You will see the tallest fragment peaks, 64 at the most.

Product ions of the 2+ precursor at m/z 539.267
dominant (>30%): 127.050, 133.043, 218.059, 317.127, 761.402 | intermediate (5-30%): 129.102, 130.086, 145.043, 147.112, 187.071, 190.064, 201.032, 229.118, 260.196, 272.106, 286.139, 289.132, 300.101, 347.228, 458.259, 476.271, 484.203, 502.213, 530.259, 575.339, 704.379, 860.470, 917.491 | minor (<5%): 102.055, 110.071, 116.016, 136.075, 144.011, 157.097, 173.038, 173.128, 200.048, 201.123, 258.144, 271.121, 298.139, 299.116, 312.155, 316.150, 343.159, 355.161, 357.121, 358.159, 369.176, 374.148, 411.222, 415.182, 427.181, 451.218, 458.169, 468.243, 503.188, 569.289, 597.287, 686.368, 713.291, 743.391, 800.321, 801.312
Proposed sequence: C(+57.02)GVNARC(+57.02)IK
Reliability: 99%
Modifications: carbamidomethylation on C1 and carbamidomethylation on C7
Molecular formula: C42H76N16O13S2
Monoisotopic mass: 1076.5219 Da
Intensity explained: 64%
Backbone bonds with an ion: 6 of 8
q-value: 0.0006
Source protein: Fibropellin-1-like (LOC116299772, A0A6P8IEL2)
Position in protein: 877-885
Order not fixed by the main ion series: N4-A5, R6-C7
Peak assignments: y1-H2O at 129.102 | y1-NH3 at 130.086 | a1 at 133.043 | y1 at 147.112 | GV internal at 157.097 | a2 at 190.064 | b2-H2O at 200.048 | b2 at 218.059 | y2 at 260.196 | a3 at 289.132 | b3-H2O at 299.116 | b3 at 317.127 | b5-H2O at 484.203 | b5 at 502.213 | precursor-H2O++ at 530.259 | y6 at 761.402 | b7-H2O at 800.321 | b7-NH3 at 801.312 | y7 at 860.470 | y8 at 917.491

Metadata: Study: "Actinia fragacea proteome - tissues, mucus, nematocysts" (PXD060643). The sample under study is from Actinia fragacea. The sample: extract: SDT buffer protein extract, trypsin digest. Digest: trypsin. Analysis was carried out on Q Exactive HF.